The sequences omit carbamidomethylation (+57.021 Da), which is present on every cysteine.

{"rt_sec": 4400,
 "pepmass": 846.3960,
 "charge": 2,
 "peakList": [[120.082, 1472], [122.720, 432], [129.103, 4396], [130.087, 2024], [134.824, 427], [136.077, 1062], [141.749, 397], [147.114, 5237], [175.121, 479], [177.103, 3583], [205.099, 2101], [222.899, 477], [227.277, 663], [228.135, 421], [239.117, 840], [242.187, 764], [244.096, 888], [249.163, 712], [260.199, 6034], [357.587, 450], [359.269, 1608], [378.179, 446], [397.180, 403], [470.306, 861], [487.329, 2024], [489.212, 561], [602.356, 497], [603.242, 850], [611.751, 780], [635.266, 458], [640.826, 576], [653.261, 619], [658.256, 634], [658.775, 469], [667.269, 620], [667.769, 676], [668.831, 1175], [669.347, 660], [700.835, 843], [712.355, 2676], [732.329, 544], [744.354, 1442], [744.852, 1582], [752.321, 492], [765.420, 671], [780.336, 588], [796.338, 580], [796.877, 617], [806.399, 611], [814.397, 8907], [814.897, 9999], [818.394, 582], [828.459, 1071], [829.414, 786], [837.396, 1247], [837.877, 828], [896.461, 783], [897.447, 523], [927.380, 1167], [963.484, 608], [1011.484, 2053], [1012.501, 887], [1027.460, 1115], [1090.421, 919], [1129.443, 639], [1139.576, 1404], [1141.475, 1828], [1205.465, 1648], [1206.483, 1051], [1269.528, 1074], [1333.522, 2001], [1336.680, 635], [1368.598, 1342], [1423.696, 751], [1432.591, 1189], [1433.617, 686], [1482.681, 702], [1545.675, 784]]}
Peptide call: GFSGGM(ox)KDMYDQVLK (0.99)
Mods: oxidation on M6
Mass error: +4.7 ppm
Intensity explained: 78%
Cleavages seen: 11 of 14
Precursor neutral mass: 1690.777 Da
Peak annotations:
120.08: imm. F
129.10: y1-H2O
130.09: y1-NH3
136.08: imm. Y
147.11: y1
177.10: a2
205.10: b2
228.14: int QV
242.19: y2-H2O
244.10: int DQ
260.20: y2
359.27: y3
470.31: y4-NH3
487.33: y4
489.21: b6-CH4SO
602.36: y5
603.24: b11^2
658.26: b12-H2O^2
667.27: b12^2
667.77: b12^2+i
700.84: y12^2
712.36: y13-CH4SO^2
744.35: y13^2
744.85: y13^2+i
765.42: y6
796.34: b8
814.40: parent-CH4SO^2
814.90: parent-CH4SO^2+i
837.40: parent-H2O^2
837.88: parent-NH3^2
896.46: y7
927.38: b9
1011.48: y8
1139.58: y9
1141.48: b11-CH4SO
1205.47: b11
1269.53: b12-CH4SO
1333.52: b12
1368.60: b13-CH4SO
1423.70: y13-CH4SO
1432.59: b13
1545.68: b14

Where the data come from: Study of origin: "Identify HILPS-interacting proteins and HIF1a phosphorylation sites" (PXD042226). Sample organism: Homo sapiens. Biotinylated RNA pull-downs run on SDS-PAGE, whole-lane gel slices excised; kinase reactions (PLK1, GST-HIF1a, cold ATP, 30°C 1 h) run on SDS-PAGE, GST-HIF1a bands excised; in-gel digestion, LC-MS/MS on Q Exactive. The sample: material: RNA pull-down eluate; treatment: bait: biotinylated antisense HILPS RNA (control). Proteins were proteolysed with trypsin. Setup: Q Exactive, HCD.